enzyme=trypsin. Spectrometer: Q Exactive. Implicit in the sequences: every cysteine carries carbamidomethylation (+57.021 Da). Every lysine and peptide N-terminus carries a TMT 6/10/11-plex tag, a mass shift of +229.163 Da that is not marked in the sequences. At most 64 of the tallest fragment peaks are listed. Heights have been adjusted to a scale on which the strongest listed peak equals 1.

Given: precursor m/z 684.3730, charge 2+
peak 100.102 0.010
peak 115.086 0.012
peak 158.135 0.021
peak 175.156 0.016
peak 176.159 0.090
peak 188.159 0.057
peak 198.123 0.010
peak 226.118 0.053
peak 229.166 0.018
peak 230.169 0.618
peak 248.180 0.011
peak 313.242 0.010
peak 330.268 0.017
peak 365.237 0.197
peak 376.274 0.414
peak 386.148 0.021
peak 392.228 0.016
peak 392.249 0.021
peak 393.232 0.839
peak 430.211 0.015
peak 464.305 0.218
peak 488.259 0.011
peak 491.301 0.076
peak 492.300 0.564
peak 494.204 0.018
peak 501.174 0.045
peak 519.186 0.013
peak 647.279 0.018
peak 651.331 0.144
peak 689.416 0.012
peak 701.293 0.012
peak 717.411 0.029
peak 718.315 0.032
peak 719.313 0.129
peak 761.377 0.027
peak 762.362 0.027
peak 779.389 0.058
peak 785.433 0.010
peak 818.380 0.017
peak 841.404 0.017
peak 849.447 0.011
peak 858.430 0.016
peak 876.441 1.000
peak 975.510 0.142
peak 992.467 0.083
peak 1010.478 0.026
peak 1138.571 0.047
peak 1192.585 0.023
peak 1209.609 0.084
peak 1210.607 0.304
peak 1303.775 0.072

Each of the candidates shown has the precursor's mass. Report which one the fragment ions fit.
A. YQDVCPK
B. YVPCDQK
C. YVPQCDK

C, namely YVPQCDK. The b and y ion matches total 5 for A, 8 for B and 11 for C.

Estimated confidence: 0.99
Interpreted peaks:
* 198.123 = internal PQ-CO
* 226.118 = internal PQ
* 230.169 = cleaved tag
* 365.237 = a1+
* 376.274 = y1+
* 386.148 = internal PQC
* 393.232 = b1+
* 430.211 = y5-NH3++
* 464.305 = a2+
* 488.259 = y6++
* 491.301 = y2+
* 492.300 = b2+
* 501.174 = internal PQCD
* 651.331 = y3+
* 689.416 = a4+
* 717.411 = b4+
* 761.377 = y4-H2O+
* 762.362 = y4-NH3+
* 779.389 = y4+
* 858.430 = y5-H2O+
* 876.441 = y5+
* 975.510 = y6+
* 992.467 = b6+